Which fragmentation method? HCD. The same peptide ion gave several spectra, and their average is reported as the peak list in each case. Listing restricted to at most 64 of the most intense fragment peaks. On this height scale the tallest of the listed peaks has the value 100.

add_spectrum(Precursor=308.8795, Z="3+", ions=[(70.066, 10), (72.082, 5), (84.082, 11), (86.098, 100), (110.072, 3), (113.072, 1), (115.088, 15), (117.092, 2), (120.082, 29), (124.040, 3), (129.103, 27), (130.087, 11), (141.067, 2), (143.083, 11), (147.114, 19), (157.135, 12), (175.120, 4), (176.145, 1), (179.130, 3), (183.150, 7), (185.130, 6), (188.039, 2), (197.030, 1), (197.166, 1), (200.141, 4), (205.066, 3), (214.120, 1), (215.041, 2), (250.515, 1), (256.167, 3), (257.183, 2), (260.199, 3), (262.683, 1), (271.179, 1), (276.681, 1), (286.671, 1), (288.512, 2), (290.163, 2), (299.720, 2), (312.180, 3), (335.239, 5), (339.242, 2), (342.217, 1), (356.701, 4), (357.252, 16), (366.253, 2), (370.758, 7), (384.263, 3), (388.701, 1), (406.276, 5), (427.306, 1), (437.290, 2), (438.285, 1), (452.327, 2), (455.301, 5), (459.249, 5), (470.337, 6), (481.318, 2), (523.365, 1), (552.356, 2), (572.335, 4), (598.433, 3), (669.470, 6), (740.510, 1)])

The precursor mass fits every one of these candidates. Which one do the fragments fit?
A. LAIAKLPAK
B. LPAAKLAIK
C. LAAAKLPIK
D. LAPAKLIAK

The answer is C, LAAAKLPIK. b and y ions matched in the spectrum: 5 for A, 4 for B, 15 for C and 6 for D.

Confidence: 0.99
Fragment matches: 70.066: Imm-P; 84.082: Imm-K-NH3; 86.098: Imm-L/I; 115.088: AA-CO internal; 129.103: y1-H2O; 130.087: y1-NH3; 143.083: AA internal; 147.114: y1; 157.135: a2; 179.130: y3²⁺; 185.130: b2; 200.141: AK internal; 214.120: AAA internal; 256.167: b3; 260.199: y2; 271.179: AAK internal; 299.720: y5²⁺; 335.239: y6²⁺; 339.242: y3-H2O; 342.217: AAAK internal; 357.252: y3; 370.758: y7²⁺; 384.263: AAKL internal; 406.276: y8²⁺; 427.306: a5; 437.290: b5-H2O; 452.327: y4-H2O; 455.301: b5; 470.337: y4; 598.433: y5; 669.470: y6; 740.510: y7